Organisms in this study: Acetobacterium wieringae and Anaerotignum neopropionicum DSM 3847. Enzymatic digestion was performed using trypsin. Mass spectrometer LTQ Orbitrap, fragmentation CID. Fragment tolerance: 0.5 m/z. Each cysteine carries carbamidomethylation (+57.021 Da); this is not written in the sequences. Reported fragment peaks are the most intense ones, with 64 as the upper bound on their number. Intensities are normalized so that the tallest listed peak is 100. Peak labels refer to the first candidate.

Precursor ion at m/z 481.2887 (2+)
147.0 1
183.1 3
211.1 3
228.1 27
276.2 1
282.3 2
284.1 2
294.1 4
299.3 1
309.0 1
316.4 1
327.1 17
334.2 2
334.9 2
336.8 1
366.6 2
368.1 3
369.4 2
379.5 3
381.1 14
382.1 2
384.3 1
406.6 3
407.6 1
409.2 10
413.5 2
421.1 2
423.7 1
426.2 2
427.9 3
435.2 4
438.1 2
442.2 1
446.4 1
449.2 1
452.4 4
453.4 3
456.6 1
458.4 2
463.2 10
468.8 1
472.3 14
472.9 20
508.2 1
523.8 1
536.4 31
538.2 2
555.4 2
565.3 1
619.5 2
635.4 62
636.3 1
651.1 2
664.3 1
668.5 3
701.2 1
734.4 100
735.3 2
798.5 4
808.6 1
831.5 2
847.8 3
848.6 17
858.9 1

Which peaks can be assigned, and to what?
{"294.1": "y2", "536.4": "y4", "635.4": "y5", "734.4": "y6", "848.6": "y7", "228.1": "b2", "327.1": "b3", "426.2": "b4", "668.5": "b6", "211.1": "b2-NH3", "409.2": "b4-NH3", "798.5": "b7-NH3", "472.3": "p-H2O^2+", "636.3": "y5 M+1", "735.3": "y6 M+1"}

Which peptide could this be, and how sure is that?
INVVEIFK
How sure: confident, 99%

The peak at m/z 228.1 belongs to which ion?
The signal at m/z 228.1 is annotated b2: the first 2 residues (IN), charge 1+.

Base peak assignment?
m/z 734.4 corresponds to y6, i.e. the last 6 residues (VVEIFK), charge 1+.